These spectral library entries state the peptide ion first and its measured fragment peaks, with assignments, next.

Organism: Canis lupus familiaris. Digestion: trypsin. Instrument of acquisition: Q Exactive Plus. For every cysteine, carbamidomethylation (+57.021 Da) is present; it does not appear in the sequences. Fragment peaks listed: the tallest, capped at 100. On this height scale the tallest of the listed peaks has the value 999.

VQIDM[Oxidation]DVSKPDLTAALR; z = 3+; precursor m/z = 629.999
136.08 146
147.11 372
157.10 336
159.09 176
169.10 98
171.08 102
171.11 71
173.06 85
173.09 68
173.13 100
175.12 300 y1
185.09 229
185.16 75
187.11 84
187.14 60
199.07 68
200.14 71 a2
201.12 116
213.09 90
213.16 220
215.14 102
216.10 56
216.13 220
219.15 58
225.10 61
226.12 60
227.10 78
228.13 414 b2
229.09 165
230.11 70
242.15 59
243.13 55
244.17 133
260.20 74
261.97 215
263.07 123
270.15 50
272.18 55
288.20 148 y2
294.18 118
297.16 49
300.16 50
301.19 102
302.10 130
312.16 59
314.10 60
317.15 51
318.15 59
325.15 53
326.17 67 internal PDL
327.13 50
331.20 49
336.16 48
373.21 186
378.10 184 internal DM[Oxidation]D
381.21 69
413.16 49
414.27 91
420.23 50
428.25 285
449.17 51 internal M[Oxidation]DVS
491.18 74 internal IDM[Oxidation]D
500.29 87
523.06 54
531.33 135 y5
604.34 122
616.35 116
643.36 53 y12²⁺
644.41 278 y6
684.88 56 y13-CH4SO²⁺
707.34 159
716.87 59 y13²⁺
717.43 188
759.43 85 y7
780.40 67
790.46 48
803.46 95
815.44 54
829.48 57
846.46 146
856.49 999 y8
864.22 50
900.51 72
942.56 51
959.54 119
976.56 54
983.55 71
984.58 95 y9
1011.30 49
1018.59 76
1071.61 363 y10
1088.67 87
1170.66 65
1170.68 102 y11
1187.64 261
1285.72 60 y12
1483.78 91 y14-CH4SO
1547.78 82 y14
1596.86 122 y15-CH4SO
1660.87 68 y15
Probability correct: 0.99